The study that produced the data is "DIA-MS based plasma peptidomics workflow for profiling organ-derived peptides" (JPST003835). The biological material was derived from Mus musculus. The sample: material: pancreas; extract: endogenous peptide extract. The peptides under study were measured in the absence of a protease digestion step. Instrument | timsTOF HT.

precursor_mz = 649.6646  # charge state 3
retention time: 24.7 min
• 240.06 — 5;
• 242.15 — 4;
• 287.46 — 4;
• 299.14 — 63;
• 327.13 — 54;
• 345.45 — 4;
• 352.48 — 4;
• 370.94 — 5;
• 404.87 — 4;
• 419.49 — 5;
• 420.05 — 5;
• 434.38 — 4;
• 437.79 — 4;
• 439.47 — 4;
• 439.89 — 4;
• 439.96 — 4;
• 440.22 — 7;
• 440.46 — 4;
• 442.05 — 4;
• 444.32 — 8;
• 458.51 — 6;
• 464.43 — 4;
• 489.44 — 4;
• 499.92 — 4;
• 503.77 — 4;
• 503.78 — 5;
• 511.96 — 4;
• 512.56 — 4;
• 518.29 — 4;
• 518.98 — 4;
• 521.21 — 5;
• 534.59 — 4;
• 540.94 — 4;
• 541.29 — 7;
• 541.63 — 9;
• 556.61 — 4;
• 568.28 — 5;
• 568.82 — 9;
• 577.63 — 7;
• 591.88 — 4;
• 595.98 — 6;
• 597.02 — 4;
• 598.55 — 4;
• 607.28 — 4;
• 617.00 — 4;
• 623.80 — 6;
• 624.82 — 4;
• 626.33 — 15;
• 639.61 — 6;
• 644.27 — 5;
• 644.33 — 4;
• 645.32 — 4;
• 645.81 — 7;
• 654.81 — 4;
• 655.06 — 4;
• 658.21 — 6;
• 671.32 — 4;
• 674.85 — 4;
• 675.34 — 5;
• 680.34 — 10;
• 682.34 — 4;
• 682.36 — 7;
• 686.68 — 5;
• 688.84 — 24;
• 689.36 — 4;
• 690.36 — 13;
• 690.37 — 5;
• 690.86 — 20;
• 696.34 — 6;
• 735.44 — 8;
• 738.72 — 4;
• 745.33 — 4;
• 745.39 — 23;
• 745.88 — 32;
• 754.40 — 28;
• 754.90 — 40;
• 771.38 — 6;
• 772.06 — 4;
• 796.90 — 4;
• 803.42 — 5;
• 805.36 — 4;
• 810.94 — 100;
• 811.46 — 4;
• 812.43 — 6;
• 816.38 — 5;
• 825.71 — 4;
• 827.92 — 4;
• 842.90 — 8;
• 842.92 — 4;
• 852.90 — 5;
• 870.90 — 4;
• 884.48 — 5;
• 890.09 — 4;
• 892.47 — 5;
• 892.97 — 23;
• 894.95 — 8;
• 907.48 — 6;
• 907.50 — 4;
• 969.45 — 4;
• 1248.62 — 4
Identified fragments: {"242.15": "IQ internal", "299.14": "a2", "327.13": "b2", "440.22": "b3", "444.32": "y4", "518.29": "y9^2", "568.28": "b4", "568.82": "y10^2", "626.33": "y11^2", "690.36": "y12^2", "690.86": "y12^2 13C", "696.34": "b5", "735.44": "y6", "745.39": "y13-H2O^2", "745.88": "y13-NH3^2", "754.40": "y13^2", "754.90": "y13^2 13C", "810.94": "y14^2", "816.38": "b13^2", "842.90": "b14-H2O^2", "892.47": "y15^2", "907.48": "y8"}
Call: YYIQQDTKGDYQKALL (confident, 99%)
Modifications: none
Formula: C89H135N21O28
Calculated monoisotopic mass: 1945.9785 Da
Precursor mass error: -3.4 ppm
Intensity explained: 54%
Backbone bonds with an ion: 11 of 15
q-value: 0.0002
Protein's organism: Mus musculus
Precursor neutral mass: 1945.972 Da
Order not shown by the fragments: G9-D10, Y11-Q12, A14-L16